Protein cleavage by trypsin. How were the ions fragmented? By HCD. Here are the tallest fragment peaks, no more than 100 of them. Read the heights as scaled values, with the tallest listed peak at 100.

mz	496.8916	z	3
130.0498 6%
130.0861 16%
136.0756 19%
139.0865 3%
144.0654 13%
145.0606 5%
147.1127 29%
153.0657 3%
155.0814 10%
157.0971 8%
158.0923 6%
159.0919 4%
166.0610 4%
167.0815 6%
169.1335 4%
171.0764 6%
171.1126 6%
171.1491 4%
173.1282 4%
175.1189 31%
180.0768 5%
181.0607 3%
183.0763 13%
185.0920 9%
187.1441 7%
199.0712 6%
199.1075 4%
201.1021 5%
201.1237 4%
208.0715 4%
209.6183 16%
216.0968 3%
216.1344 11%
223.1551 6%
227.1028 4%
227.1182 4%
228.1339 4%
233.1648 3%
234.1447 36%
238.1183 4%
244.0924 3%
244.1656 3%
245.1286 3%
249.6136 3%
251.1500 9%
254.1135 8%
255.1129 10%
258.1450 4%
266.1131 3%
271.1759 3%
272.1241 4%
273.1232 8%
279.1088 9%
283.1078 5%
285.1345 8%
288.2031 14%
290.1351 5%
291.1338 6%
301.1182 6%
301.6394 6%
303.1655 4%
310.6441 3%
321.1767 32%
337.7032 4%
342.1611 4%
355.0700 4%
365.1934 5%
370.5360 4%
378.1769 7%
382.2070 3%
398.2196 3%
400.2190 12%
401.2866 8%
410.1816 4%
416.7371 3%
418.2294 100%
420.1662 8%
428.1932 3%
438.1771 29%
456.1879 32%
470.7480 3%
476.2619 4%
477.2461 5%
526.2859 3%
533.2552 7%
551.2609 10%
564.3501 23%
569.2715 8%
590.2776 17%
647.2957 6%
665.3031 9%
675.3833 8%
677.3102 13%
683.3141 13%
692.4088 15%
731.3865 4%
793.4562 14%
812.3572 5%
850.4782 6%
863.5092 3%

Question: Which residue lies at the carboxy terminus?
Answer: K, that is, lysine.

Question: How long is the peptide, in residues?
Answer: A total of 13 residues.

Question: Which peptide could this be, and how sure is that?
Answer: (+42.01)-EFHLNESGDPSSK
Confidence in the match: 99%

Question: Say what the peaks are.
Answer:
| m/z | ion |
|---|---|
| 130.0861 | y1-NH3 |
| 144.0654 | a1 |
| 145.0606 | int. SG |
| 147.1127 | y1 |
| 157.0971 | int. PS-CO |
| 167.0815 | int. PS-H2O |
| 185.0920 | int. PS |
| 201.1021 | y4-NH3 2+ |
| 209.6183 | y4 2+ |
| 216.0968 | int. NE-CO |
| 216.1344 | y2-H2O |
| 223.1551 | int. HL-CO |
| 228.1339 | int. LN |
| 234.1447 | y2 |
| 244.0924 | int. NE |
| 251.1500 | int. HL |
| 254.1135 | int. PSS-H2O |
| 272.1241 | int. PSS |
| 285.1345 | int. FH |
| 291.1338 | a2 |
| 301.1182 | b2-H2O |
| 303.1655 | y3-H2O |
| 321.1767 | y3 |
| 342.1611 | b5 2+ |
| 365.1934 | int. HLN |
| 398.2196 | int. FHL |
| 400.2190 | y4-H2O |
| 418.2294 | y4 |
| 428.1932 | a3 |
| 438.1771 | b3-H2O |
| 456.1879 | b3 |
| 533.2552 | y5 |
| 551.2609 | b4-H2O |
| 569.2715 | b4 |
| 590.2776 | y6 |
| 665.3031 | b5-H2O |
| 677.3102 | y7 |
| 683.3141 | b5 |
| 812.3572 | b6 |

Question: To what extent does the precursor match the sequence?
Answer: Referenced to the computed m/z of 496.8916, the error is +0.1 ppm.

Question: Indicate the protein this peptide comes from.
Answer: Protein SET (SET, Q01105), residues 155 to 167 (other genes whose proteins hold it: 1).

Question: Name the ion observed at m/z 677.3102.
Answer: Ion: y7. m/z: 677.3102. Corresponds to the last 7 residues (SGDPSSK), charge 1+.

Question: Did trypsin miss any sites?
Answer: No site was missed.